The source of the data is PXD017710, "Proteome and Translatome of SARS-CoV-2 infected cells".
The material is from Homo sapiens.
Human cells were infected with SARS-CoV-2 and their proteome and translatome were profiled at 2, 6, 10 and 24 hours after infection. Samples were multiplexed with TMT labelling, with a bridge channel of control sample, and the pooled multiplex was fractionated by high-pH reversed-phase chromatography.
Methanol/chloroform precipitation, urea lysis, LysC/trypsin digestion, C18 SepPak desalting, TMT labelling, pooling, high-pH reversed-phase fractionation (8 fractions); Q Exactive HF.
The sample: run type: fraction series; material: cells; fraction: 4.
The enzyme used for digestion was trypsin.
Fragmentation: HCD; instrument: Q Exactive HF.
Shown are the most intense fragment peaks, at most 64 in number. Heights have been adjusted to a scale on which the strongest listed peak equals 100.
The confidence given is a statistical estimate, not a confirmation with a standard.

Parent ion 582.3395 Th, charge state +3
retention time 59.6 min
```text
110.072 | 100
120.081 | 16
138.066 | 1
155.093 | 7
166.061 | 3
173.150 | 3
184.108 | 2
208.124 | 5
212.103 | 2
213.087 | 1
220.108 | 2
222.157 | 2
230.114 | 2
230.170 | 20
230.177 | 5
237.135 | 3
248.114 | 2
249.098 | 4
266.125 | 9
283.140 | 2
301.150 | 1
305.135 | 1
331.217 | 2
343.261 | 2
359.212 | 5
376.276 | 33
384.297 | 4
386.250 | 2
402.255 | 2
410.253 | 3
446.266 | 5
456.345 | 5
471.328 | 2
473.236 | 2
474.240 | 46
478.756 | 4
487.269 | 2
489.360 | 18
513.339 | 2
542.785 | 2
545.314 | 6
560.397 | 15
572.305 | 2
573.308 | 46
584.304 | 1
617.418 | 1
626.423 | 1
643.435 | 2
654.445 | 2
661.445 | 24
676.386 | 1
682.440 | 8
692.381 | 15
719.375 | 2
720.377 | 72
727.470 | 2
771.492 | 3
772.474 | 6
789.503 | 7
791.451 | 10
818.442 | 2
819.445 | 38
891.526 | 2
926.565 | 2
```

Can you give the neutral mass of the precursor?
1743.997 Da. Working: subtract the proton mass 1.00728 from the m/z, then multiply by 3.

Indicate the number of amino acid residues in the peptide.
The peptide has 11 residues.

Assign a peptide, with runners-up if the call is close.
[TMT6plex]-EDVFVHQTAIK[TMT6plex]
Chance of being right: 0.99
Could also be: n/a

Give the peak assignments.
imm H 110.07, imm F 120.08, int(QT-H2O) 212.10, int(QT) 230.11, intact tag 230.17, int(VH) 237.14, int(HQ) 266.13, int(QTA-H2O) 283.14, int(QTA) 301.15, a1+ 331.22, b1+ 359.21, y1+ 376.28, y5-H2O++ 386.25, b2+ 474.24, b6++ 478.76, y2+ 489.36, b7++ 542.79, a3+ 545.31, y3+ 560.40, b3+ 573.31, b8-H2O++ 584.30, y4-H2O+ 643.44, y4+ 661.45, a4+ 692.38, b4+ 720.38, y5-H2O+ 771.49, y5-NH3+ 772.47, y5+ 789.50, a5+ 791.45, b5+ 819.45, y6+ 926.57

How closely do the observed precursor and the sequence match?
The calculated m/z comes out at 582.3381, for an error of +2.4 ppm.

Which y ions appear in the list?
y1, y2, y3, y4, y5 and y6.